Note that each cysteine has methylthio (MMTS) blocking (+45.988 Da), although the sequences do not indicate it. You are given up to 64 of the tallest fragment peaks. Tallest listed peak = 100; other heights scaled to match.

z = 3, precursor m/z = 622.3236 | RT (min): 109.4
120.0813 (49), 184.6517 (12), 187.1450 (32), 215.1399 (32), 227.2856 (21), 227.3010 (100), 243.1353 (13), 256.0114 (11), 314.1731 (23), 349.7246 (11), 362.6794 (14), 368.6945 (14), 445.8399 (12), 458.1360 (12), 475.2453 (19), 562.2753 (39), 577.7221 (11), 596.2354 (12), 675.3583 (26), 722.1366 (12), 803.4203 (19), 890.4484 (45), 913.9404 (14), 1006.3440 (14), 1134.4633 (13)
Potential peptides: {"LEALSNSFISQISGGWR": 0.90}
PTMs: none; Formula: C83H129N23O26; Theoretical neutral mass: 1863.9479 Da; Mass error: +0.6 ppm; Explained intensity: 46%; Protein match: Ultraviolet-B receptor UVR8 (UVR8, Q9FN03); Location: 270-286; Taxon: Arabidopsis thaliana; Precursor neutral mass: 1863.949 Da; Order taken from the database: L1-E2, L4-I9, G14-R17
Assigned peaks: [(475.25, "y4"), (562.28, "y5"), (675.36, "y6"), (803.42, "y7"), (890.45, "y8"), (243.14, "b2"), (314.17, "b3"), (215.14, "a2"), (120.08, "immonium F")]

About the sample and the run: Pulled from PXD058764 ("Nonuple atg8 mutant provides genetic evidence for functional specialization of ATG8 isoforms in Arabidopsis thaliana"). This sample is of Arabidopsis thaliana origin. Recorded for this sample: strain: Col-0; material: seedlings, 7-day-old; extract: streptavidin pull-down of biotinylated proteins, on-bead trypsin digest. Protease used: trypsin. Instrument used: Orbitrap Exploris 480. Fragmentation used: HCD.